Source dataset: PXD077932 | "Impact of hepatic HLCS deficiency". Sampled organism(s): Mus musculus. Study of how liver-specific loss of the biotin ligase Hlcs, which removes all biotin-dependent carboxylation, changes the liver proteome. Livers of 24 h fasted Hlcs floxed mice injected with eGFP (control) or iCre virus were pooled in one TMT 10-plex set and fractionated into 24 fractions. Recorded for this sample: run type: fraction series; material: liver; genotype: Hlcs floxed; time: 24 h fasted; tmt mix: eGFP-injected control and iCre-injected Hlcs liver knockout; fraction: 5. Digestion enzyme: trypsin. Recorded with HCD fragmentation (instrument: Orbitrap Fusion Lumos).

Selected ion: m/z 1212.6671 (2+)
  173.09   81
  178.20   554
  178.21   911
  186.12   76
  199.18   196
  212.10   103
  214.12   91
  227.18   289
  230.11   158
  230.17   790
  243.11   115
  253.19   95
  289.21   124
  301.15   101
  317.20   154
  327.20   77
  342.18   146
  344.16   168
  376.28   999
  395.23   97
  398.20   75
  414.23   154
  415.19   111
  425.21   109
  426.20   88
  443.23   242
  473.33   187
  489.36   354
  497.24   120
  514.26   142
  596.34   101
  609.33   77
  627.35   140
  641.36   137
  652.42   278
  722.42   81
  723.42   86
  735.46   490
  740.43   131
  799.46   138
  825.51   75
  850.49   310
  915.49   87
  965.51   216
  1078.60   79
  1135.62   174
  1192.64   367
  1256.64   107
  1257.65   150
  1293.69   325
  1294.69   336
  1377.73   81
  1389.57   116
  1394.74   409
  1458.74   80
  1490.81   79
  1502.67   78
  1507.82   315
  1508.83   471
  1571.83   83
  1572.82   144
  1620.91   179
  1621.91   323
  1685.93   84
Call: ILATGANVILTTGGIDDM[+15.9949]YLK[+229.1629]
Confidence: high, 99%
Close rivals: -
Mods: oxidation on M18 and a TMT 6/10/11-plex tag on K21
Elemental formula: C105[13C]4H183N24[15N]O34S
Calculated mass: 2423.3185 Da
Mass error: +0.5 ppm
Matched intensity: 67%
Bonds covered: 10 of 20
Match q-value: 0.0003
Fragment annotation: 376.28 [y1], 489.36 [y2], 652.42 [y3], 799.46 [y4], 1256.64 [y9], 1458.74 [y11], 1571.83 [y12], 227.18 [b2], 641.36 [b7], 740.43 [b8], 735.46 [y4-CH4SO], 850.49 [y5-CH4SO], 965.51 [y6-CH4SO], 1078.60 [y7-CH4SO], 1135.62 [y8-CH4SO], 1192.64 [y9-CH4SO], 1293.69 [y10-CH4SO], 1394.74 [y11-CH4SO], 1507.82 [y12-CH4SO], 1620.91 [y13-CH4SO], 722.42 [b8-H2O], 199.18 [a2], 212.10 [int. ATG-H2O], 230.11 [int. ATG], 243.11 [int. GAN], 301.15 [int. ATGA], 327.20 [int. NVI], 342.18 [int. GANV], 344.16 [int. TGAN], 230.17 [tag ion], 1257.65 [y9 M+1], 1294.69 [y10-CH4SO M+1], 1508.83 [y12-CH4SO M+1], 1572.82 [y12 M+1], 1621.91 [y13-CH4SO M+1]